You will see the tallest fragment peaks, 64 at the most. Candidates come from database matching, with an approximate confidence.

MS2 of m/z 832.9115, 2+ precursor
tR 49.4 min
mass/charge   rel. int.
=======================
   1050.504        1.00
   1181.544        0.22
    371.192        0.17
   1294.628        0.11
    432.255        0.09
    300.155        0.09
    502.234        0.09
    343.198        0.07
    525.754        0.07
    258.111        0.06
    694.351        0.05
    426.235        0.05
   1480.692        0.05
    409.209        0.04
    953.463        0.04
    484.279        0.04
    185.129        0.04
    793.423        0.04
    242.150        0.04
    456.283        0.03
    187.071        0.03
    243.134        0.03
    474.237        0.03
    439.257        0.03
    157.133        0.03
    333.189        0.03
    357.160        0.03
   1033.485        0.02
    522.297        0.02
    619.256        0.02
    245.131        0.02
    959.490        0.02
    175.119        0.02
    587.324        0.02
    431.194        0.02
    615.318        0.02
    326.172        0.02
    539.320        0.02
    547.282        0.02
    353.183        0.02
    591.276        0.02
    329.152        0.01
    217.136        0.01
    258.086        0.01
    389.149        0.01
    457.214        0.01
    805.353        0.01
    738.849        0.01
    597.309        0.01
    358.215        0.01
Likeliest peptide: IAGELMPC(+57.02)VFDVSAR (99%)
Chemical formula: C72H117N19O22S2 | Error: +1.3 ppm | Explained intensity: 85% | Backbone bonds with an ion: 11 of 14 | Protein's organism: Anaerostipes caccae | Neutral mass: 1663.808 Da | Residues whose order the peaks leave open: I1-A2, P7-C8, S13-A14
Identified fragments: 1050.504 -> y9; 1181.544 -> y10; 371.192 -> b4; 1294.628 -> y11; 432.255 -> y4; 300.155 -> internal GEL; 343.198 -> a4; 525.754 -> y9++; 258.111 -> internal AGE; 694.351 -> y6; 1480.692 -> y13; 484.279 -> b5; 185.129 -> b2; 793.423 -> y7; 242.150 -> b3; 456.283 -> a5; 187.071 -> internal GE; 243.134 -> internal EL; 157.133 -> a2; 333.189 -> y3; 357.160 -> internal PC(+57.02)V; 1033.485 -> y9-NH3; 619.256 -> internal PC(+57.02)VFD; 245.131 -> internal LM; 175.119 -> y1; 587.324 -> a6; 431.194 -> internal GELM; 615.318 -> b6; 547.282 -> y5; 353.183 -> b4-H2O; 591.276 -> y10++; 217.136 -> internal LM-CO; 597.309 -> b6-H2O

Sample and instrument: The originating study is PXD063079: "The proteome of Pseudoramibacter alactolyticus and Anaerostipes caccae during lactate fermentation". The study's record names Anaerostipes caccae and Pseudoramibacter alactolyticus. The sample: material: cells; time: mid-exponential phase. The proteins underwent trypsin digestion. Fragment spectra were generated by HCD and measured on Q Exactive.